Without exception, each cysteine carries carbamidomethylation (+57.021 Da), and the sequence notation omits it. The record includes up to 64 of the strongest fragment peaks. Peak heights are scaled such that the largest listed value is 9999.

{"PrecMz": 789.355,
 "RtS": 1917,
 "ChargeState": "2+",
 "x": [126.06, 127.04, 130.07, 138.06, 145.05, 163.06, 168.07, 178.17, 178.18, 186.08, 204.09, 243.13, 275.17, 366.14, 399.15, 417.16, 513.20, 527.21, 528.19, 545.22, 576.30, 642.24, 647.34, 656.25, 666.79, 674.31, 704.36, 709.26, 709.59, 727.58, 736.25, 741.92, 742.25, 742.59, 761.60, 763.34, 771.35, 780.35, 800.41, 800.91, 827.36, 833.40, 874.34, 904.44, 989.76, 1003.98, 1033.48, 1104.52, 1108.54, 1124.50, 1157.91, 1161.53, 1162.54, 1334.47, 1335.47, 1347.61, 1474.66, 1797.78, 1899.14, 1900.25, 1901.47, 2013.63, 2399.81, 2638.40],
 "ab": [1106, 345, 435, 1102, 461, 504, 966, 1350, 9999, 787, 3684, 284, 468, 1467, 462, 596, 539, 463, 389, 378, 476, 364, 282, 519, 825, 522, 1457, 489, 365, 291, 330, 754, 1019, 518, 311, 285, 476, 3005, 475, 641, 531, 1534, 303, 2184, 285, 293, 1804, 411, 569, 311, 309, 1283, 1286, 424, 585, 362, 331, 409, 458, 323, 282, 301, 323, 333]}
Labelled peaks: 275.17 is y3 | 576.30 is y6 | 647.34 is y7 | 704.36 is y8 | 833.40 is y9 | 904.44 is y10 | 1033.48 is y11 | 1104.52 is y12 | 1161.53 is y13 | 1347.61 is y15 | 674.31 is y15++ | 417.16 is b4 | 545.22 is b6 | 874.34 is b9 | 399.15 is b4-H2O | 527.21 is b6-H2O | 656.25 is b7-H2O | 780.35 is precursor-H2O++ | 1162.54 is y13 isotope
Possible peptides:
- E(me)SGEGAEAEGATAEGAK | 0.85
- anything else | 0.15
Mods: methylation on E1 | Matched intensity: 33% | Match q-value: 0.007 | Source protein: Myristoylated alanine-rich C-kinase substrate (Marcks, P26645) | Residues: 170-186 | Species: Mus musculus | Observed mass: 1576.695 Da

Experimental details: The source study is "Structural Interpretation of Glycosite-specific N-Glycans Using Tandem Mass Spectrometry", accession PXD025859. Sample conditions: organism: Mus musculus; material: brain; treatment: fucosidase. Digestion protease: trypsin. Fragment spectra were generated by HCD and measured on Orbitrap Fusion Lumos.